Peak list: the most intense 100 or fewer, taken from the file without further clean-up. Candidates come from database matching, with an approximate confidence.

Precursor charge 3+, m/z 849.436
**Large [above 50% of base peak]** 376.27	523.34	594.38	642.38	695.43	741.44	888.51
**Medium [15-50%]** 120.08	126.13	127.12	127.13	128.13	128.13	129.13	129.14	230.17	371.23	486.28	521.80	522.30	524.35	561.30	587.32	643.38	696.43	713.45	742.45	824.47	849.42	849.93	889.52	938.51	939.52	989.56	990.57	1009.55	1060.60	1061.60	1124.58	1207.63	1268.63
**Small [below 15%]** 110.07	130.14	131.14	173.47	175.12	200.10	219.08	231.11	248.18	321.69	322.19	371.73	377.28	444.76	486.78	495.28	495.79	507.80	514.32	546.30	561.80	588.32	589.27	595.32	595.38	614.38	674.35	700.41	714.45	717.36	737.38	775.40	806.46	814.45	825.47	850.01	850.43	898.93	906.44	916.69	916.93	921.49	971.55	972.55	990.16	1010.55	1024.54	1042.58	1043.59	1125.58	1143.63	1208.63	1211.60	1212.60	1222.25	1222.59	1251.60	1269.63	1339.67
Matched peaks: {"376.27": "y1 +K[TMT6plex]", "523.34": "y2 +F", "594.38": "y3 +A", "695.43": "y4 +T", "824.47": "y5 +E", "938.51": "y6 +N", "1009.55": "y7 +A", "1124.58": "y8 +D", "1211.60": "y9 +S", "1268.63": "y10 +G", "1339.67": "y11 +A", "514.32": "b3 +[TMT6plex]-GLN", "642.38": "b4 +Q", "741.44": "b5 +V", "888.51": "b6 +F", "989.56": "b7 +T", "1060.60": "b8 +A", "1207.63": "b9 +M[Oxidation]", "806.46": "y5-H2O", "921.49": "y6-NH3", "1251.60": "y10-NH3", "971.55": "b7-H2O", "1042.58": "b8-H2O", "1143.63": "b9-CH4SO", "614.38": "a4", "713.45": "a5", "219.08": "int. AM[Oxidation]", "120.08": "imm(F)", "230.17": "tag ion", "126.13": "reporter", "127.12": "reporter", "127.13": "reporter", "128.13": "reporter", "128.13": "reporter", "129.13": "reporter", "129.14": "reporter", "130.14": "reporter", "131.14": "reporter", "377.28": "y1 isotope", "524.35": "y2 isotope", "595.38": "y3 isotope", "643.38": "b4 isotope", "696.43": "y4 isotope", "714.45": "a5 isotope", "742.45": "b5 isotope", "825.47": "y5 isotope", "889.52": "b6 isotope", "939.52": "y6 isotope", "972.55": "b7-H2O isotope", "990.57": "b7 isotope", "1010.55": "y7 isotope", "1043.59": "b8-H2O isotope", "1061.60": "b8 isotope", "1125.58": "y8 isotope", "1208.63": "b9 isotope", "1212.60": "y9 isotope", "1269.63": "y10 isotope"}
Ranked matches: {"[TMT6plex]-GLNQVFTAM[Oxidation]AGSDANETAFK[TMT6plex]": "confident"}
Chemical formula: C105[13C]8H178N26[15N]2O36S | Intensity explained: 71% | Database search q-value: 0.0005 | From protein: 4-aminobutyrate aminotransferase (CTHT_0025770, G0S677) | Protein positions: 162-181 | Observed mass: 2545.286 Da | Order not fixed by the main ion series: G1-N3

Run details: The sample was taken from Thermochaetoides thermophila. Conditions of this sample: strain: CGMCC 3.17990; material: mycelium; medium: CCM medium; time: 3 days growth; temperature: 30, 50 and 55 °C mixed in one TMT set; fraction: 5. The enzyme used for digestion was trypsin. Acquisition details: instrument Q Exactive Plus, fragmentation HCD.